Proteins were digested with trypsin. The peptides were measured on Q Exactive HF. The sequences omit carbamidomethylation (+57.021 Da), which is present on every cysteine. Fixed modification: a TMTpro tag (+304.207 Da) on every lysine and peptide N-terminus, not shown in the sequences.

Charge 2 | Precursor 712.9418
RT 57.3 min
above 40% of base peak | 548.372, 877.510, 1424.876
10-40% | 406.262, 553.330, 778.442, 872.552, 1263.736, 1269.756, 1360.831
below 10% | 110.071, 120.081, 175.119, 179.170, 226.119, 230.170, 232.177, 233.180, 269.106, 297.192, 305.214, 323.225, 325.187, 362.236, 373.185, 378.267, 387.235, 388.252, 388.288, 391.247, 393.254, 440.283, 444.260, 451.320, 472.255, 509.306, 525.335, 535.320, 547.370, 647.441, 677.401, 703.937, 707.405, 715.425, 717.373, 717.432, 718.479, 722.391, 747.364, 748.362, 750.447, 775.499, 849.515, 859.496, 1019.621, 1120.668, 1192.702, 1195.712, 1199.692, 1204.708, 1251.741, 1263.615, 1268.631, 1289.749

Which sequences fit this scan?
TFPGAVPK
Reliability: high
Other possibilities: nothing close

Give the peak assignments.
451.32 -> y1 | 548.37 -> y2 | 647.44 -> y3 | 718.48 -> y4 | 775.50 -> y5 | 388.25 -> y5^2+ | 872.55 -> y6 | 1019.62 -> y7 | 406.26 -> b1 | 553.33 -> b2 | 707.41 -> b4 | 778.44 -> b5 | 877.51 -> b6 | 535.32 -> b2-18 | 859.50 -> b6-18 | 378.27 -> a1 | 525.34 -> a2 | 750.45 -> a5 | 849.52 -> a6 | 703.94 -> precursor-18^2+ | 1424.88 -> precursor | 226.12 -> internal PGA | 325.19 -> internal PGAV | 373.19 -> internal FPGA | 120.08 -> immonium F | 305.21 -> whole tag

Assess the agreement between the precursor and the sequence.
The calculated m/z equals 712.9415; accordingly, the error equals +0.4 ppm.

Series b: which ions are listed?
b1, b2, b4, b5 and b6.